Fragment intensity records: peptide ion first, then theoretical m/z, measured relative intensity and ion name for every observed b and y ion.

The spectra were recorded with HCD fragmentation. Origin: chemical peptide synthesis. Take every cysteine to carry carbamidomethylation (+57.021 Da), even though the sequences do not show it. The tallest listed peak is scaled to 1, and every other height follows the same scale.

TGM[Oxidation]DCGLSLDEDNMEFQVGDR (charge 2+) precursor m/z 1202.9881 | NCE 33
```text
175.119, 0.993 y1
347.167, 1.000 y3
421.139, 0.273 b4
446.236, 0.736 y4
574.294, 0.525 y5
721.363, 0.454 y6
850.405, 0.245 y7
1095.489, 0.598 y9
1210.516, 0.180 y10
1339.558, 0.391 y11
1454.585, 0.314 y12
1567.669, 0.296 y13
1654.701, 0.498 y14
```

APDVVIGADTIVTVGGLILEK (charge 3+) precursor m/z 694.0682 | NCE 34
```text
147.113, 0.138 y1
169.097, 0.058 b2
195.123, 0.081 y3 2+
276.155, 0.128 y2
284.124, 0.139 b3
383.193, 0.176 b4
389.239, 0.307 y3
482.261, 0.320 b5
502.324, 0.161 y4
595.345, 0.239 b6
615.408, 0.036 y5
652.366, 0.138 b7
672.429, 0.174 y6
723.404, 0.130 b8
729.451, 1.000 y7
828.519, 0.350 y8
838.430, 0.199 b9
929.567, 0.590 y9
939.478, 0.473 b10
1028.635, 0.327 y10
1052.562, 0.141 b11
```

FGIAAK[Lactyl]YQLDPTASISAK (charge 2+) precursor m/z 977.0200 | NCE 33
```text
147.113, 0.193 y1
205.097, 0.138 b2
218.150, 0.106 y2
305.182, 0.244 y3
318.181, 0.331 b3
389.218, 0.143 b4
418.266, 0.107 y4
460.255, 0.152 b5
505.298, 0.215 y5
576.335, 0.131 y6
660.372, 0.134 b6
774.436, 1.000 y8
889.463, 0.251 y9
1002.547, 0.265 y10
1130.605, 0.201 y11
1293.668, 0.492 y12
1493.785, 0.150 y13
```

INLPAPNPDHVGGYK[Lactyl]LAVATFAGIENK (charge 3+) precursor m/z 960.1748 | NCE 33
```text
147.113, 0.071 y1
228.134, 1.000 b2
261.156, 0.109 y2
316.174, 0.030 y6 2+
341.218, 0.148 b3
390.198, 0.102 y3
438.271, 0.024 b4
503.282, 0.057 y4
509.308, 0.040 b5
560.304, 0.176 y5
631.341, 0.157 y6
778.409, 0.130 y7
879.457, 0.198 y8
915.481, 0.020 b17 2+
932.484, 0.017 b9
950.494, 0.322 y9
974.020, 0.031 y18 2+
1049.563, 0.190 y10
1069.542, 0.027 b10
1080.060, 0.078 y20 2+
1120.600, 0.185 y11
1168.611, 0.041 b11
1185.608, 0.143 y22 2+
1221.127, 0.046 y23 2+
1233.684, 0.109 y12
1269.653, 0.127 y24 2+
1282.654, 0.023 b13
1433.800, 0.027 y13
1445.717, 0.053 b14
1596.863, 0.018 y14
1710.906, 0.055 y16
1809.974, 0.021 y17
```

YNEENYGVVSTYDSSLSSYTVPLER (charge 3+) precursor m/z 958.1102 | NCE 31
```text
175.119, 0.208 y1
257.653, 0.005 y4 2+
278.114, 0.116 b2
304.162, 0.060 y2
407.156, 0.083 b3
417.246, 0.011 y3
514.298, 1.000 y4
526.275, 0.002 y9 2+
536.199, 0.073 b4
613.367, 0.182 y5
650.242, 0.066 b5
714.414, 0.397 y6
813.305, 0.044 b6
859.418, 0.003 y15 2+
870.326, 0.012 b7
877.478, 0.256 y7
964.510, 0.255 y8
969.395, 0.080 b8
1051.542, 0.454 y9
1068.463, 0.046 b9
1155.495, 0.007 b10
1164.626, 0.067 y10
1169.066, 0.010 y21 2+
1233.587, 0.005 y22 2+
1251.658, 0.025 y11
1256.543, 0.013 b11
1338.690, 0.037 y12
1453.717, 0.020 y13
1534.633, 0.002 b13
1616.780, 0.009 y14
1621.665, 0.001 b14
1708.697, 0.002 b15
1804.860, 0.004 y16
```

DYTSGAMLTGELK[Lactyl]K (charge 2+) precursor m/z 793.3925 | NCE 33
```text
147.113, 0.178 y1
279.098, 0.636 b2
347.229, 0.648 y2
380.145, 0.233 b3
460.313, 0.352 y3
524.199, 0.043 b5
589.356, 0.124 y4
595.236, 0.183 b6
646.377, 0.684 y5
726.276, 0.052 b7
747.425, 1.000 y6
860.509, 0.749 y7
991.549, 0.829 y8
1062.586, 0.323 y9
1119.608, 0.667 y10
1206.640, 0.755 y11
1307.688, 0.350 y12
```

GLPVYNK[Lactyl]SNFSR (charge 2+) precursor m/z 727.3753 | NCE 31
```text
171.113, 0.074 b2
175.119, 0.166 y1
262.151, 0.067 y2
268.166, 0.202 b3
367.234, 0.029 b4
405.709, 0.003 y6 2+
409.219, 0.022 y3
462.730, 0.025 y7 2+
466.248, 0.004 b8 2+
523.262, 0.107 y4
523.269, 0.107 b9 2+
530.297, 0.015 b5
544.262, 0.035 y8 2+
593.796, 0.004 y9 2+
610.294, 0.268 y5
642.323, 0.735 y10 2+
698.865, 0.006 y11 2+
810.410, 0.170 y6
844.456, 0.010 b7
924.453, 0.443 y7
1045.531, 0.006 b9
1087.517, 1.000 y8
1186.585, 0.182 y9
1283.638, 0.221 y10
```

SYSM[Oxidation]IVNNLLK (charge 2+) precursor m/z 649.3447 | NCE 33
```text
147.113, 0.378 y1
251.103, 0.526 b2
260.197, 0.267 y2
338.135, 0.222 b3
373.281, 0.104 y3
480.781, 0.024 y8 2+
485.170, 0.116 b4
487.324, 0.146 y4
524.297, 0.024 y9 2+
601.367, 0.533 y5
700.435, 1.000 y6
813.519, 0.948 y7
925.408, 0.029 b8
960.555, 0.161 y8
1047.587, 0.452 y9
```

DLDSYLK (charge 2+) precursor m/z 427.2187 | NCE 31
```text
147.113, 0.237 y1
229.118, 0.212 b2
260.197, 0.207 y2
344.145, 0.034 b3
369.705, 0.017 y6 2+
423.260, 0.062 y3
431.177, 0.013 b4
510.292, 0.243 y4
594.241, 0.009 b5
625.319, 1.000 y5
707.325, 0.003 b6
738.403, 0.032 y6
```

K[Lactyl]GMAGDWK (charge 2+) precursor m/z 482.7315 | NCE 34
```text
147.113, 0.329 y1
258.145, 0.184 b2
389.185, 0.048 b3
448.219, 1.000 y3
460.222, 0.180 b4
576.278, 0.056 y5
764.340, 0.041 y7
818.350, 0.042 b7
```

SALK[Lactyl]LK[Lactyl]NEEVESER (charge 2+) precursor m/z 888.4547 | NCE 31
```text
159.076, 0.186 b2
175.119, 0.672 y1
272.160, 0.644 b3
304.162, 0.126 y2
391.194, 0.653 y3
439.199, 0.013 y7 2+
472.277, 0.608 b4
520.236, 0.376 y4
585.361, 0.075 b5
596.278, 0.205 y9 2+
619.305, 0.349 y5
652.820, 0.156 y10 2+
748.347, 0.288 y6
752.878, 0.250 y11 2+
785.477, 0.028 b6
801.399, 0.084 b13 2+
877.390, 0.288 y7
899.520, 0.022 b7
991.433, 0.942 y8
1028.562, 0.040 b8
1191.549, 1.000 y9
1304.633, 0.786 y10
1472.748, 0.046 b12
1504.749, 0.157 y11
```

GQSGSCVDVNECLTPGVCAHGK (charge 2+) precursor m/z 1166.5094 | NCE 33
```text
147.113, 0.092 y1
186.087, 0.091 b2
204.134, 0.383 y2
330.141, 1.000 b4
```

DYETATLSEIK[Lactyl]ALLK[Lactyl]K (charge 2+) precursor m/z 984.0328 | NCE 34
```text
147.113, 0.149 y1
279.098, 0.851 b2
347.229, 1.000 y2
408.140, 0.408 b3
460.313, 0.586 y3
509.188, 0.188 b4
573.397, 0.422 y4
580.225, 0.096 b5
644.434, 0.476 y5
681.273, 0.068 b6
794.357, 0.022 b7
844.550, 0.407 y6
926.519, 0.041 y15 2+
957.634, 0.254 y7
1086.677, 0.164 y8
1173.709, 0.653 y9
1286.793, 0.203 y10
1387.841, 0.230 y11
1458.878, 0.091 y12
1559.925, 0.082 y13
1688.968, 0.017 y14
```

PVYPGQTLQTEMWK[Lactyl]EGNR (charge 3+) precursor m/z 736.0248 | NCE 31
```text
175.119, 0.786 y1
197.128, 0.768 b2
238.117, 0.046 y4 2+
289.162, 0.053 y2
338.175, 0.064 y5 2+
346.183, 0.542 y3
360.192, 0.556 b3
431.214, 0.103 y6 2+
457.245, 0.026 b4
475.226, 0.534 y4
496.735, 0.074 y7 2+
514.266, 0.236 b5
642.325, 0.342 b6
675.342, 1.000 y5
732.351, 0.561 y11 2+
743.372, 0.131 b7
856.456, 0.124 b8
861.421, 0.492 y6
875.415, 0.010 y14 2+
984.515, 0.043 b9
992.462, 0.586 y7
1085.563, 0.032 b10
1121.504, 0.128 y8
1214.605, 0.058 b11
1222.552, 0.208 y9
1345.646, 0.006 b12
1350.611, 0.109 y10
1531.725, 0.018 b13
```